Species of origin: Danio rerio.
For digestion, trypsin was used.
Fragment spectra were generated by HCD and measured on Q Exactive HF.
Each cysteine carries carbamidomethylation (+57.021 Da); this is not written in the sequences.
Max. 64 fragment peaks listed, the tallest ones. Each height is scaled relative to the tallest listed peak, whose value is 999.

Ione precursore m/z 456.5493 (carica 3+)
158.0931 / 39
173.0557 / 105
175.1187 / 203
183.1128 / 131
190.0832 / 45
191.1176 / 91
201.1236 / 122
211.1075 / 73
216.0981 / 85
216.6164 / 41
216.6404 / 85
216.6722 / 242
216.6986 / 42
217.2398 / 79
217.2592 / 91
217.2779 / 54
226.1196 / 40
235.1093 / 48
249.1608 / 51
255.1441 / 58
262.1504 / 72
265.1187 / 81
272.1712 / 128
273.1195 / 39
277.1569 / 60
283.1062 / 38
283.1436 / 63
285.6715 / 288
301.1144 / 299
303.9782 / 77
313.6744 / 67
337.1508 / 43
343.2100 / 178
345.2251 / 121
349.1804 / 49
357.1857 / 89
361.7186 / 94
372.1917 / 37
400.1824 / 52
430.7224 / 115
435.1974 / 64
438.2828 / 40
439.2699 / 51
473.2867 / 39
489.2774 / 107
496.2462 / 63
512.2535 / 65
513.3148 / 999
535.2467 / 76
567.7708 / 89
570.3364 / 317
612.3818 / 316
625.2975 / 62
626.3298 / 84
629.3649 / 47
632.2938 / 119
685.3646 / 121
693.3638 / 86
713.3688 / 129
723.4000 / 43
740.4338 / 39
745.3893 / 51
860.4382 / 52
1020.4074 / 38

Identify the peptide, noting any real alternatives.
SQEYFSHNTVR
Conf.: high, 99%

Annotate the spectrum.
158.09: y1-NH3
175.12: y1
216.10: b2
313.67: y5++
357.19: y6++
430.72: y7++
489.28: y4
512.25: y8++
567.77: y9-H2O++
632.29: y10-NH3++
713.37: y6
860.44: y7
Another precursor seems to contribute: GDQVGIAPR, charge 2, m/z 456.75; its peaks: b2 173.06, y2 272.17, b3 301.11, y3 343.21, b4 400.18, y5 513.31, y6 612.38